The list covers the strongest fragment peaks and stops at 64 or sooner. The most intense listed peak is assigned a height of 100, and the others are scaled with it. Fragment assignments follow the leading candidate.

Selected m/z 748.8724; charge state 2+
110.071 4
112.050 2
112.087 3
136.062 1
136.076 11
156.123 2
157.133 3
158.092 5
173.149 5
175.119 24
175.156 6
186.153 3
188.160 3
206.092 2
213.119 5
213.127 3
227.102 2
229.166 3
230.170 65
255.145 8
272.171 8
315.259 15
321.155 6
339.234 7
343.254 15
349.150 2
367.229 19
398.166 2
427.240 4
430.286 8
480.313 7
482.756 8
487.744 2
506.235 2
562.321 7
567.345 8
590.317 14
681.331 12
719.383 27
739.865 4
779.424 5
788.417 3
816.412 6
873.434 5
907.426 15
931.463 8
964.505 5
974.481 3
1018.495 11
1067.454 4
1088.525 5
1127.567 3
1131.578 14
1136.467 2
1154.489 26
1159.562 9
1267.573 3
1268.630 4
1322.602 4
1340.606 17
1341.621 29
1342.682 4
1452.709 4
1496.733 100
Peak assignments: [(112.09, "imm. R-NH3"), (136.08, "imm. Y"), (158.09, "y1-NH3"), (175.12, "y1"), (230.17, "intact tag"), (315.26, "a1"), (321.16, "y2-NH3"), (343.25, "b1"), (349.15, "int. NAY"), (430.29, "b2"), (506.24, "y4-NH3"), (562.32, "a3"), (590.32, "b3"), (681.33, "y6"), (739.87, "prec-H2O^2"), (788.42, "a5"), (816.41, "b5"), (873.43, "b6"), (907.43, "y8"), (974.48, "b7"), (1067.45, "y9"), (1088.53, "b8"), (1154.49, "y10"), (1159.56, "b9"), (1496.73, "prec")]
Suggested sequence: [TMT6plex]-ISC[Carbamidomethyl]PEGTNAYR (0.99)
Cleavages seen: 9 of 10
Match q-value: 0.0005
Order not fixed by the main ion series: P4-E5

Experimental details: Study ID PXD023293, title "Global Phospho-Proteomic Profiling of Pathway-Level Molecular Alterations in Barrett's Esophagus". Sample source (organism): Homo sapiens. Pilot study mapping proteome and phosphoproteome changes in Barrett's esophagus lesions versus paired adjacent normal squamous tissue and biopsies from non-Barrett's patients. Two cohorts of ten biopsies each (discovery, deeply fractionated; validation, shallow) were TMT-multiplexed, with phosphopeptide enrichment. The sample: material: esophageal biopsy; multiplexed: Barrett's esophagus, paired adjacent normal and non-Barrett's control biopsies. The sample was digested using trypsin. The mass spectrometer used for acquisition was Q Exactive HF-X. Multiply charged fragments may be listed at their singly charged m/z, since the data were charge-deconvoluted.